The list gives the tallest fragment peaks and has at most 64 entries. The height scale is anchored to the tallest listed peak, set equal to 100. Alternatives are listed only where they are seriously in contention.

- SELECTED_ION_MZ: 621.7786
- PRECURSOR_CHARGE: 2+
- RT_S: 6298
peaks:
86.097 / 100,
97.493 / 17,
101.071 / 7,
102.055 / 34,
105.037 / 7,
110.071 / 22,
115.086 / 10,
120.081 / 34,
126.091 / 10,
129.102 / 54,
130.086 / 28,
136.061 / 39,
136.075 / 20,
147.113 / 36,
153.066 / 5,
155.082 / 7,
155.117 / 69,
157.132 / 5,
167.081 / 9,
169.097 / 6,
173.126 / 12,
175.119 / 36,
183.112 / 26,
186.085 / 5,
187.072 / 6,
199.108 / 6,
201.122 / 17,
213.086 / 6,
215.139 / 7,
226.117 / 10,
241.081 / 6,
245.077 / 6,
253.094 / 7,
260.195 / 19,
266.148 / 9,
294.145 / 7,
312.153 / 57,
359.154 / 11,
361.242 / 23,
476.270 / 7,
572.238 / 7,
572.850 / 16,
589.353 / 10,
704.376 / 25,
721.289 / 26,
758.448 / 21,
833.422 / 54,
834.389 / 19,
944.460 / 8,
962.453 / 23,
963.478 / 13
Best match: S(+79.97)LEEDLDTLK
Match confidence: near certain
Alternatives: nothing close
Chemical formula: C49H84N11O24P
Calculated monoisotopic mass: 1241.5428 Da
Intensity explained: 51%
Cleavages seen: 8 of 9
Taxon: Macaca mulatta
Order not fixed by the main ion series: S1-L2
Labelled peaks: y1 = 147.11 | y2 = 260.20 | y3 = 361.24 | y4 = 476.27 | y5 = 589.35 | y6 = 704.38 | y7 = 833.42 | y8 = 962.45 | y1-H2O = 129.10 | y1-NH3 = 130.09 | y8-H2O = 944.46 | b2-H3PO4 = 183.11 | b3-H3PO4 = 312.15 | a2 = 253.09 | int(TL) = 215.14 | int(ED) = 245.08 | imm. L/I = 86.10 | imm. E = 102.06

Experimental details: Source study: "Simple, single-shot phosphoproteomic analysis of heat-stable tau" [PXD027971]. Species in the dataset: Macaca mulatta and Rattus norvegicus. Sample details: material: dorsolateral prefrontal cortex; time: 25.3 years of age; age group: aged; extract: heat-stable fraction, TiO2 phosphopeptide enrichment. Digestion of the proteins employed trypsin. Acquisition was done on Q Exactive.